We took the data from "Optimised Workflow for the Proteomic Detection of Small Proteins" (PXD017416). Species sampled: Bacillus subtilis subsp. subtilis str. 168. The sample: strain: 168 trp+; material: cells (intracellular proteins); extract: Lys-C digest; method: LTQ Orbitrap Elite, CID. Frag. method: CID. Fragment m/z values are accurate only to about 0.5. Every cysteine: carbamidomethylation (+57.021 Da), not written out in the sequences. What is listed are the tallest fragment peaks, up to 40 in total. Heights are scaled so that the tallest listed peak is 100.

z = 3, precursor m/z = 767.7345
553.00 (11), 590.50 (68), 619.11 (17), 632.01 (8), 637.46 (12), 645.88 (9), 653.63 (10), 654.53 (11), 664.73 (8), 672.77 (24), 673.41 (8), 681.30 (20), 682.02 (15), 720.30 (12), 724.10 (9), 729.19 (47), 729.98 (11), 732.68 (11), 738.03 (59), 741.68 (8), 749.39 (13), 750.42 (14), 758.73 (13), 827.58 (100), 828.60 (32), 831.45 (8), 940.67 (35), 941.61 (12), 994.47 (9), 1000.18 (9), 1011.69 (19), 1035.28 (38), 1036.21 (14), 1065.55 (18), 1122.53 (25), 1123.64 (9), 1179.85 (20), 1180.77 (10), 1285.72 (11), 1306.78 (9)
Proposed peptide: MERTTNFNAGPAALPLEVLQ[+0.9840]K
Posterior probability: 0.80
Ions assigned: 827.58 is y7+, 590.50 is y11++, 738.03 is b14++, 729.19 is b14-H2O++, 940.67 is y8+, 828.60 is y7+ 13C, 1122.53 is b10+, 681.30 is b13++ or y19+++, 1179.85 is y11+, 1011.69 is y9+, 1065.55 is b9+, 619.11 is y12++, 941.61 is y8+ 13C, 553.00 is b10-H2O++, 654.53 is y13++, 1180.77 is y11+ 13C, 645.88 is b12++, 1123.64 is b10+ 13C, 994.47 is b8+